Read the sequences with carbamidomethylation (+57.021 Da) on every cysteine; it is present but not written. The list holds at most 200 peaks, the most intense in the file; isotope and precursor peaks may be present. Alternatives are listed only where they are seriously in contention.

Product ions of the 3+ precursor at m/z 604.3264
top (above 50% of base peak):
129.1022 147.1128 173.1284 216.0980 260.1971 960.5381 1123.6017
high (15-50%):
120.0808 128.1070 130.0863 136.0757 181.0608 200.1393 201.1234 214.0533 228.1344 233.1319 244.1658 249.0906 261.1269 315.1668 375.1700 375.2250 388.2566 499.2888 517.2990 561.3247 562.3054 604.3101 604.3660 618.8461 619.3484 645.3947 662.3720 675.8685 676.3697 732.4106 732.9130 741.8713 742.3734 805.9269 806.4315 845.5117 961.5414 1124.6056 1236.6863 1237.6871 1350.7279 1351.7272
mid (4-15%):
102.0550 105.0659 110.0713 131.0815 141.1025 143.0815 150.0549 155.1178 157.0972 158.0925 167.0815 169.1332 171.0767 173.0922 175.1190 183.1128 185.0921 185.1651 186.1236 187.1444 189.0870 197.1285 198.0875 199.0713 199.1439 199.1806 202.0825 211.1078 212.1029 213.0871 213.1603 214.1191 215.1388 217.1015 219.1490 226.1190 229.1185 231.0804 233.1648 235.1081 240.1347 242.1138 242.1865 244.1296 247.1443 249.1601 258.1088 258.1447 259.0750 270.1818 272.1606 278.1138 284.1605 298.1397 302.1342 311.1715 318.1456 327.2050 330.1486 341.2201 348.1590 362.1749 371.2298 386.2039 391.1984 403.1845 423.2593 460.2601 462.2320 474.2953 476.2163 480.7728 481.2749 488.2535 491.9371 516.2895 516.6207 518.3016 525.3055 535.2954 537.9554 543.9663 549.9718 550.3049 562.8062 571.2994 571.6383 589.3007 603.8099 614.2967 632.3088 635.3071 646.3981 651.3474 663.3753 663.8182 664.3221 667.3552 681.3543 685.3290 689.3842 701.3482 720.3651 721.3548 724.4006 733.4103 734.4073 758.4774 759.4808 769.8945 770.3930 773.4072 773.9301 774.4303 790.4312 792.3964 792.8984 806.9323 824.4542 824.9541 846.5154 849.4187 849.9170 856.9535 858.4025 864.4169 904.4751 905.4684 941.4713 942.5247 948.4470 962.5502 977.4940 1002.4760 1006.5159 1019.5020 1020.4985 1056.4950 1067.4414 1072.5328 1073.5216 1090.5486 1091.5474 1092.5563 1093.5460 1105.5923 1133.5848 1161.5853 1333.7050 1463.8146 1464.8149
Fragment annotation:
147.1128,y1
260.1971,y2
388.2566,y4
517.2990,y5
645.3947,y6
758.4774,y7
845.5117,y8
423.2593,y8 2+
960.5381,y9
480.7728,y9 2+
1123.6017,y10
562.3054,y10 2+
1236.6863,y11
618.8461,y11 2+
1350.7279,y12
675.8685,y12 2+
1463.8146,y13
732.4106,y13 2+
805.9269,y14 2+
571.2994,y15 3+
201.1234,b2
348.1590,b3
129.1022,y1-H2O
130.0863,y1-NH3
242.1865,y2-H2O
371.2298,y4-NH3
499.2888,y5-H2O
942.5247,y9-H2O
1105.5923,y10-H2O
1333.7050,y12-NH3
667.3552,y12-NH3 2+
773.9301,y14-CH4SO 2+
183.1128,b2-H2O
284.1605,b3-CH4SO
330.1486,b3-H2O
948.4470,b8-H2O
173.1284,a2
200.1393,int. LN-CO
228.1344,int. LN
231.0804,int. TM[Oxidation]-H2O
233.1319,int. M[Oxidation]L-CO
240.1347,int. KE-H2O
249.0906,int. TM[Oxidation]
258.1088,int. EGA
258.1447,int. KE
261.1269,int. M[Oxidation]L
315.1668,int. KEG
341.2201,int. LNL
362.1749,int. TM[Oxidation]L
375.1700,int. M[Oxidation]LN
386.2039,int. KEGA
391.1984,int. NLY
476.2163,int. TM[Oxidation]LN
488.2535,int. M[Oxidation]LNL
102.0550,E immonium
136.0757,Y immonium
481.2749,y9 2+ M+1
518.3016,y5 M+1
562.8062,y10 2+ M+1
571.6383,y15 3+ M+1
619.3484,y11 2+ M+1
646.3981,y6 M+1
676.3697,y12 2+ M+1
732.9130,y13 2+ M+1
733.4103,y13 2+ M+2
759.4808,y7 M+1
774.4303,y14-CH4SO 2+ M+1
806.4315,y14 2+ M+1
806.9323,y14 2+ M+2
846.5154,y8 M+1
961.5414,y9 M+1
962.5502,y9 M+2
1124.6056,y10 M+1
1237.6871,y11 M+1
1351.7272,y12 M+1
1464.8149,y13 M+1
Top candidate: VTM[Oxidation]LNLYDSIKEGALK
Confidence: confident
Mass error: +1.5 ppm
Share of listed intensity explained: 58%
Cleavages seen: 14 of 15
Measured neutral mass: 1809.957 Da
Residues whose order the peaks leave open: G13-A14

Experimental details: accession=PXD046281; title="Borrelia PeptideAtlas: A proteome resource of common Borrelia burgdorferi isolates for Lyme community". The sample was taken from Borreliella burgdorferi.